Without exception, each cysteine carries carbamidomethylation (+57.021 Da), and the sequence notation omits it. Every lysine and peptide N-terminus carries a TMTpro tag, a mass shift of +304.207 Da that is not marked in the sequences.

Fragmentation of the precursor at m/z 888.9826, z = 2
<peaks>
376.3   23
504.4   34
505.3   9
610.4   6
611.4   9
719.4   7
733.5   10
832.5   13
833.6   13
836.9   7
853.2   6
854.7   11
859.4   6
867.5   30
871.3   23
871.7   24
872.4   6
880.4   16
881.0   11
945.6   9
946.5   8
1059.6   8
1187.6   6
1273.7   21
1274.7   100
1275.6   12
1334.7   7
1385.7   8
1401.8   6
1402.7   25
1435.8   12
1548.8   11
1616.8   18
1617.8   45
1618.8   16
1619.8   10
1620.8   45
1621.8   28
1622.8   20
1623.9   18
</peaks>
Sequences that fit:
  AQPSQEIQFTPAR, low, 55%
  none of these, low, 45%
Interpreted peaks: y6 = 719.4; y7 = 832.5; y11 = 1273.7; y12 = 1401.8; b1 = 376.3; b2 = 504.4; b6 = 945.6; b2 13C = 505.3

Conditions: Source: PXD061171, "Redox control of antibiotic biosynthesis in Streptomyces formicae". The biological source of the sample is Streptomyces formicae. Experimental condition: material: whole-cell biomass; medium: SFM agar; time: 5 days growth. Proteolytic enzyme: trypsin. The mass spectrometer used was Orbitrap Eclipse, with CID as the fragmentation method. Fragment tolerance: 0.5 m/z.